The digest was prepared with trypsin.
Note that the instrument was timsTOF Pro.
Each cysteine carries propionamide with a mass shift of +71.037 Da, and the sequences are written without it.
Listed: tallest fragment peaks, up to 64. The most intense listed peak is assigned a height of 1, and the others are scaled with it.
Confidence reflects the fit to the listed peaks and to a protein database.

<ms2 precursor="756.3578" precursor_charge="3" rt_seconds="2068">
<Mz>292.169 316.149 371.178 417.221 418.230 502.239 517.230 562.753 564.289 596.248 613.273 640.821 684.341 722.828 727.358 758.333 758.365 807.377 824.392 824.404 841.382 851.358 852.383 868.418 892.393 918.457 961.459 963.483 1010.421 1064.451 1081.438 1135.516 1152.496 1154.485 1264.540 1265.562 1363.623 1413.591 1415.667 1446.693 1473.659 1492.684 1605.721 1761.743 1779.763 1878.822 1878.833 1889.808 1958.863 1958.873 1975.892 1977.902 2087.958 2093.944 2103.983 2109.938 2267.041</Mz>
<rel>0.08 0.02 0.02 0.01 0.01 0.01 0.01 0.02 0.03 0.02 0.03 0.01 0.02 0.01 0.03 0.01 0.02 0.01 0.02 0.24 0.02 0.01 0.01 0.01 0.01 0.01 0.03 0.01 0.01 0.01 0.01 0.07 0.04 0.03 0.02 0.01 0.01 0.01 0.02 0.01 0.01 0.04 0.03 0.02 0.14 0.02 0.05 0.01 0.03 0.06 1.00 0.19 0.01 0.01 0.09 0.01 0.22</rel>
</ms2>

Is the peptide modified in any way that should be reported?
No.

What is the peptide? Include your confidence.
YKPVCNQVECHPYFNQR
Conf.: almost certain, 99%
Also possible: nothing close

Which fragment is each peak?
417.221 is y3 +NQR; 564.289 is y4 +F; 727.358 is y5 +Y; 824.404 is y6 +P; 961.459 is y7 +H; 1135.516 is y8 +C; 1264.540 is y9 +E; 1363.623 is y10 +V; 1605.721 is y12 +NQ; 1779.763 is y13 +C; 1878.833 is y14 +V; 1975.892 is y15 +P; 2103.983 is y16 +K; 292.169 is b2 +YK; 852.383 is b13++; 807.377 is y6-NH3; 1473.659 is y11-H2O; 1761.743 is y13-H2O; 1958.863 is y15-NH3; 758.365 is b6-H2O; 2267.041 is precursor; 613.273 is int PVCNQ

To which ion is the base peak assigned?
Peak at m/z 1975.892, assigned y15: the last 15 residues (PVCNQVECHPYFNQR), charge 1+.